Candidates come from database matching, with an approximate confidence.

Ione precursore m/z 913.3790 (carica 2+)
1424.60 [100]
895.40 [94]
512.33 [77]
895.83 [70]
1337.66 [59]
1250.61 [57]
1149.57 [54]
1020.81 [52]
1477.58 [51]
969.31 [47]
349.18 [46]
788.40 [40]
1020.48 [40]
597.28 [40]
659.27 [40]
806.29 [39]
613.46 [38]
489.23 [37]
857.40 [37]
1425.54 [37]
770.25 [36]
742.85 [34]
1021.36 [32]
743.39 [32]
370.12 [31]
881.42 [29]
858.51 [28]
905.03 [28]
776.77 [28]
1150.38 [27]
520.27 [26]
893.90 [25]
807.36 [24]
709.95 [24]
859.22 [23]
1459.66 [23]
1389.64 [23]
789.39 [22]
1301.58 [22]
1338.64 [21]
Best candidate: SGEQSSTEYDETYTTK, secure
Precursor error: -5.6 ppm
Explained intensity: 55%
Bonds covered: 10 of 15
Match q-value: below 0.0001
Protein match: Transmembrane protein (AB1Y20_011772, A0AB34IKT6)
Position in protein: 291-306
Protein's organism: Prymnesium parvum
Stretches of unproven order: S1-E3, D10-E11, T14-K16
Ions assigned: 349.18 is y3; 512.33 is y4; 613.46 is y5; 857.40 is y7; 1020.48 is y8; 1149.57 is y9; 1250.61 is y10; 1337.66 is y11; 1424.60 is y12; 776.77 is y13++; 489.23 is b5; 806.29 is b8; 969.31 is b9; 1477.58 is b13; 659.27 is b7-H2O; 1459.66 is b13-H2O; 807.36 is b8 isotope; 1150.38 is y9 isotope; 1338.64 is y11 isotope; 1425.54 is y12 isotope

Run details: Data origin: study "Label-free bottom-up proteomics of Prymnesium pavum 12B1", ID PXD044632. The sample analysed here came from Prymnesium parvum. Sample conditions: strain: 12B1; material: lyophilized cell pellet; extract: tryptic peptides (urea/SDS lysate). The digest was prepared with trypsin. Instrument: Orbitrap Fusion (fragmentation by CID). MS2 resolution: low (0.5 m/z tolerance).